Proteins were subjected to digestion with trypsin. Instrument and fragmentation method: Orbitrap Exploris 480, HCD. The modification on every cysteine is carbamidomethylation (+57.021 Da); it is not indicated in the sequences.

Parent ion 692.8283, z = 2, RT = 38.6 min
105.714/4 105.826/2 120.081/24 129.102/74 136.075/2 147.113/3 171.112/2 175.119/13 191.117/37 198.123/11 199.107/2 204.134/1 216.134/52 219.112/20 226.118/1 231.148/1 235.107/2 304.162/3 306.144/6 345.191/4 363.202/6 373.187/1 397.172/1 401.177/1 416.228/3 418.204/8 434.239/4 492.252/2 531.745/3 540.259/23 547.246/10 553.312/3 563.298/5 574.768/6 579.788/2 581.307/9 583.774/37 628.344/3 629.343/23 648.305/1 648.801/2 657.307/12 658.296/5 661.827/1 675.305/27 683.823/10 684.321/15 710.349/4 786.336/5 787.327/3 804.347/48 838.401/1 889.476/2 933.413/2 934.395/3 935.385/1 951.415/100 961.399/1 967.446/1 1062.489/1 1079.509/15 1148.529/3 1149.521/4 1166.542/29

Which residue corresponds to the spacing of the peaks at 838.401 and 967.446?
The gap is 129.045, which matches glutamate (E), residue mass 129.043.

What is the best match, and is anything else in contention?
{"AFSKFEQENER": "99%"}

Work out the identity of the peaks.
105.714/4 [?] 105.826/2 [?] 120.081/24 [Imm-F] 129.102/74 [?] 136.075/2 [?] 147.113/3 [?] 171.112/2 [?] 175.119/13 [y1] 191.117/37 [a2] 198.123/11 [int SK-H2O] 199.107/2 [?] 204.134/1 [?] 216.134/52 [int SK] 219.112/20 [b2] 226.118/1 [?] 231.148/1 [?] 235.107/2 [int FS] 304.162/3 [y2] 306.144/6 [b3] 345.191/4 [int FSK-H2O] 363.202/6 [int FSK] 373.187/1 [?] 397.172/1 [?] 401.177/1 [y3-NH3] 416.228/3 [b4-H2O] 418.204/8 [y3] 434.239/4 [b4] 492.252/2 [?] 531.745/3 [y8-NH3(2+)] 540.259/23 [y8(2+)] 547.246/10 [y4] 553.312/3 [a5] 563.298/5 [b5-H2O] 574.768/6 [y9-H2O(2+)] 579.788/2 [?] 581.307/9 [b5] 583.774/37 [y9(2+)] 628.344/3 [?] 629.343/23 [?] 648.305/1 [y10-H2O(2+)] 648.801/2 [y10-NH3(2+)] 657.307/12 [y10(2+)] 658.296/5 [?] 661.827/1 [?] 675.305/27 [y5] 683.823/10 [p-H2O(2+)] 684.321/15 [p-H2O(2+) iso1] 710.349/4 [b6] 786.336/5 [y6-H2O] 787.327/3 [y6-NH3] 804.347/48 [y6] 838.401/1 [b7] 889.476/2 [?] 933.413/2 [y7-H2O] 934.395/3 [y7-NH3] 935.385/1 [?] 951.415/100 [y7] 961.399/1 [?] 967.446/1 [b8] 1062.489/1 [y8-NH3] 1079.509/15 [y8] 1148.529/3 [y9-H2O] 1149.521/4 [y9-NH3] 1166.542/29 [y9]

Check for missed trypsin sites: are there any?
Yes, 1; the enzyme did not cut after K4.